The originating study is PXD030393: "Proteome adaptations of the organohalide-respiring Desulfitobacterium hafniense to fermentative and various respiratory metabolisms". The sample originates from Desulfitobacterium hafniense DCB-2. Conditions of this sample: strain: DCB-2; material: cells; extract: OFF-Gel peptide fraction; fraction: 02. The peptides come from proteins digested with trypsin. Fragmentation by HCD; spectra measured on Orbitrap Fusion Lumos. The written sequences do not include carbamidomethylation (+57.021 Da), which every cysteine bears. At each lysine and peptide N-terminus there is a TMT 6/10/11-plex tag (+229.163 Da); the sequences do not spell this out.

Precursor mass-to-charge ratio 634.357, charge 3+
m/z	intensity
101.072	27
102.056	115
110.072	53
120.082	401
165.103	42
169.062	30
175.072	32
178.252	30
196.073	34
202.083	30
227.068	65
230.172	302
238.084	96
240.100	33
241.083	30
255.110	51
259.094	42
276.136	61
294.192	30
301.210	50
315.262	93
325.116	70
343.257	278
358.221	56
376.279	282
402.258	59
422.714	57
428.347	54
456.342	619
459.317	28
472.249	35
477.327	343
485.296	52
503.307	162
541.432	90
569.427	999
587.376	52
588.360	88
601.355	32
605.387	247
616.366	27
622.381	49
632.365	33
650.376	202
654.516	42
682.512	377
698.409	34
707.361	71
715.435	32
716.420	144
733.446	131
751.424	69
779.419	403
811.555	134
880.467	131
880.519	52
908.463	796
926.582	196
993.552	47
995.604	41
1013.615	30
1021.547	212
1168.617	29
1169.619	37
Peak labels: 376.28 (y1+ +K), 477.33 (y2+ +T), 605.39 (y3+ +Q), 733.45 (y4+ +Q), 880.52 (y5+ +F), 301.21 (b1+ +A), 402.26 (b2+ +T), 503.31 (b3+ +T), 650.38 (b4+ +F), 779.42 (b5+ +E), 908.46 (b6+ +E), 1021.55 (b7+ +L), 1168.62 (b8+ +F), 459.32 (y2-H2O+), 587.38 (y3-H2O+), 588.36 (y3-NH3+), 294.19 (y3-H2O++), 715.44 (y4-H2O+), 716.42 (y4-NH3+), 358.22 (y4-H2O++), 485.30 (b3-H2O+), 632.37 (b4-H2O+), 622.38 (a4+), 751.42 (a5+), 880.47 (a6+), 993.55 (a7+), 241.08 (int(EE-H2O)), 259.09 (int(EE)), 276.14 (int(FQ)), 101.07 (imm(Q)), 102.06 (imm(E)), 120.08 (imm(F)), 230.17 (intact tag), 1169.62 (b8+ M+1)
Best hit: ATTFEELFQQTK
Estimated probability: 0.99
Modified residues: only the fixed ones
Elemental formula: C81[13C]8H139N17[15N]2O26
Backbone bonds with an ion: 11 of 11
Species: Desulfitobacterium hafniense
Stretches of unproven order: none